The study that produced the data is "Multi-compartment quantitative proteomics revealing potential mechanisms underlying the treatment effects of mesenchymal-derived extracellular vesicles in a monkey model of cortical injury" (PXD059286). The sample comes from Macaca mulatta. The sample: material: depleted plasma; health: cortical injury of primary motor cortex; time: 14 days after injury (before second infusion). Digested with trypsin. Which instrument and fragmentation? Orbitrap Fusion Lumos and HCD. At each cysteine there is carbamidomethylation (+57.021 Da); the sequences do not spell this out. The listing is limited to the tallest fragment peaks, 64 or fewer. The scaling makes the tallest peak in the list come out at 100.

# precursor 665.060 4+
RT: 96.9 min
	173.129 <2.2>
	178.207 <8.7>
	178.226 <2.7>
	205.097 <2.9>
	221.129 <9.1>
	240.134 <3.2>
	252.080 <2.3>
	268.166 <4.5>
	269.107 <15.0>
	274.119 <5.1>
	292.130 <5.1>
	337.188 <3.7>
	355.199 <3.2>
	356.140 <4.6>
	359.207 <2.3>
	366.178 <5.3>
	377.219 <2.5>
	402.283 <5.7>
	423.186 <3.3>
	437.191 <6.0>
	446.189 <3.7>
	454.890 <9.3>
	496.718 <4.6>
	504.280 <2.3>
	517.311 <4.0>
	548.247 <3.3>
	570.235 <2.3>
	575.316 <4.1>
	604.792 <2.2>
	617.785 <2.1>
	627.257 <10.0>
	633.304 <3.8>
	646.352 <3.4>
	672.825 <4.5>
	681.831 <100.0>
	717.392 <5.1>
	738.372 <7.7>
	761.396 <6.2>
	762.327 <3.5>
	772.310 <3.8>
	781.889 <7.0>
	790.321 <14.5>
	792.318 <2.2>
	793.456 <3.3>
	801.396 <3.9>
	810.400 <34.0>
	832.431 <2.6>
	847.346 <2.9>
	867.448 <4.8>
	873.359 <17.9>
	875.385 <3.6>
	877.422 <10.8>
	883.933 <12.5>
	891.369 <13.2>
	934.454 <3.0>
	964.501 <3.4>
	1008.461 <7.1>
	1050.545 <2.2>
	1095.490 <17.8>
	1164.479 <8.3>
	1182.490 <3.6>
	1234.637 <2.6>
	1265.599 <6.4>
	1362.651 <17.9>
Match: MHSVN[Deamidated]GYTFGSLPGLSMCAEDRVK 0.98
Mods: deamidation on N5; Chemical formula: C113H177N31O37S3; Calculated mass: 2656.2084 Da; Explained intensity: 80%; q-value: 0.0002; Precursor neutral mass: 2656.211 Da; Residues the ladder does not order: M1-H2, V4-N5, R22-K24
Assignments:
mz,ion
205.097,int(FG)
268.166,int(LPG)
269.107,b2
274.119,int(FGS-H2O)
292.130,int(FGS)
355.199,int(GSLP)
356.140,b3
402.283,y3
446.189,b8^2+
454.890,y12^3+
517.311,y4
548.247,y9^2+
570.235,b5
604.792,y10^2+
627.257,b6
633.304,y11^2+
646.352,y5
672.825,y12-H2O^2+
681.831,y12^2+
717.392,y6
738.372,y13^2+
762.327,a7
772.310,b7-H2O
781.889,y14^2+
790.321,b7
801.396,y15-H2O^2+
810.400,y15^2+
873.359,b8-H2O
877.422,y7
883.933,y16^2+
891.369,b8
934.454,y17^2+
1008.461,y8
1095.490,y9
1164.479,b11-H2O
1182.490,b11
1265.599,y11
1362.651,y12